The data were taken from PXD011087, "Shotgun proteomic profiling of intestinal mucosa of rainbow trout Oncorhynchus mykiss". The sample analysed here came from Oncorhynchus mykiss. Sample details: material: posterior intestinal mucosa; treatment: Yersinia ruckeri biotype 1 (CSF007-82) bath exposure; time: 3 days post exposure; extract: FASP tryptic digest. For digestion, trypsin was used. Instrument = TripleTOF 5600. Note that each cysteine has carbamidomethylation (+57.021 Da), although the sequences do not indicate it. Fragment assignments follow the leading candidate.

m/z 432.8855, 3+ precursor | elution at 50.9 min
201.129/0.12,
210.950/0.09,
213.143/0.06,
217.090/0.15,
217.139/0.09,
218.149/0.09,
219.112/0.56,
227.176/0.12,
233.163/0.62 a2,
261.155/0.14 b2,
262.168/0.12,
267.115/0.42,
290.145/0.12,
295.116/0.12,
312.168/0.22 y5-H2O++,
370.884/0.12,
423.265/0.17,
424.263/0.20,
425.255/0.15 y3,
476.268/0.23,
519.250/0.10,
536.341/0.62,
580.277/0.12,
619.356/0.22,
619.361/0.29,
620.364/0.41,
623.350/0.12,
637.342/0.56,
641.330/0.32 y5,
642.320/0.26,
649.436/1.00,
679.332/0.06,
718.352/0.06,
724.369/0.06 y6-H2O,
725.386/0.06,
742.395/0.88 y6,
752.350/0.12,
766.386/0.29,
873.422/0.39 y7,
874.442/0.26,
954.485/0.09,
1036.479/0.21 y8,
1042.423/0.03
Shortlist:
1. FLYMTTDLHR (confidence 99%)
PTMs: none; Elemental formula: C59H89N15O16S; Calculated monoisotopic mass: 1295.6332 Da; Mass error: +1.1 ppm; Share of listed intensity explained: 29%; Cleavages seen: 5 of 9; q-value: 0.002; Observed mass: 1295.635 Da; Residues the ladder does not order: F1-L2, T6-D7, L8-R10